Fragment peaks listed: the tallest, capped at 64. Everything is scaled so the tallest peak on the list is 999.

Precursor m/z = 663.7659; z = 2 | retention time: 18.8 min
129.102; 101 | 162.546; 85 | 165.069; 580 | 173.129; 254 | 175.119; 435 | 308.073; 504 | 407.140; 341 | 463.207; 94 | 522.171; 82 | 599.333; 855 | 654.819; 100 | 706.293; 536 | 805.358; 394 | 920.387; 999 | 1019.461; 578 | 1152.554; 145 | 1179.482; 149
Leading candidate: M[+15.9949]C[+57.0215]VDVNEC[+57.0215]QR
Confidence: very high, 99%
Also possible: none
Formula: C49H83N17O20S3
Precursor mass error: +0.8 ppm
Intensity explained: 66%
Bonds covered: 7 of 9
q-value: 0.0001
Source protein: Fibulin-1 (FBLN1, P23142)
Location: 396-405
Taxon: Homo sapiens
Stretches of unproven order: N6-E7, C8-Q9
Ion assignments:
129.102; 101 (n/a) | 162.546; 85 (n/a) | 165.069; 580 (n/a) | 173.129; 254 (n/a) | 175.119; 435 (y1+) | 308.073; 504 (b2+) | 407.140; 341 (b3+) | 463.207; 94 (y3+) | 522.171; 82 (b4+) | 599.333; 855 (n/a) | 654.819; 100 (n/a) | 706.293; 536 (y5+) | 805.358; 394 (y6+) | 920.387; 999 (y7+) | 1019.461; 578 (y8+) | 1152.554; 145 (n/a) | 1179.482; 149 (y9+)

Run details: Organism(s): Homo sapiens. Experimental condition: material: depleted plasma; time: baseline; treatment: none (pre-treatment); clinical group: axial spondyloarthritis, non-responder. The proteins had been digested by trypsin. For these measurements the instrument was Q Exactive HF.